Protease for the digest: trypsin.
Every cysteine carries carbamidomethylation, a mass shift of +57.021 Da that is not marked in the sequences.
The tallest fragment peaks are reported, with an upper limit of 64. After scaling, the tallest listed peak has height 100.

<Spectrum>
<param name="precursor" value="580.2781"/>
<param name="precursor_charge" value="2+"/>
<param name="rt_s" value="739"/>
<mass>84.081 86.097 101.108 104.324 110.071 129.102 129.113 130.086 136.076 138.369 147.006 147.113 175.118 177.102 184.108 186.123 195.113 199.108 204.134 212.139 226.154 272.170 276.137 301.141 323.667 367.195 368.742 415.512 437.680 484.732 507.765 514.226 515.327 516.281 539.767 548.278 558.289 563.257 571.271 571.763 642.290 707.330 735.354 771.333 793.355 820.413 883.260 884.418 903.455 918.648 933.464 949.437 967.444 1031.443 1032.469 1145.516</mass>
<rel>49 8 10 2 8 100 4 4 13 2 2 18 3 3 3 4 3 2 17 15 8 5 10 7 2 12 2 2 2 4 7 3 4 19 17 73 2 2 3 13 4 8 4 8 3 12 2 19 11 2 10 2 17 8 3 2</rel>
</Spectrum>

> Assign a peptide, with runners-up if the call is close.
KM(ox)IEQM(ox)YGK [almost certain, 99%]

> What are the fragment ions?
129.102 y1-18 | 548.278 parent-64^2+ | 84.081 K-17 immonium | 884.418 y7 | 147.113 y1 | 204.134 y2 | 212.139 b2-64 | 571.763 parent-17^2+ | 136.076 Y immonium | 820.413 y7-64 | 367.195 y3 | 276.137 b2 | 101.108 a1 | 1031.443 y8 | 86.097 L/I immonium | 771.333 y6 | 707.330 y6-64 | 642.290 y5 | 130.086 y1-17 | 186.123 y2-18 | 793.355 b6 | 571.271 parent-18^2+ | 514.226 y4 | 949.437 b8-64 | 323.667 b5^2+

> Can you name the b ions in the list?
b2, b5 and b6.

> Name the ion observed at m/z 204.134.
m/z 204.134 is labelled y2, which refers to the last 2 residues (GK), charge 1+.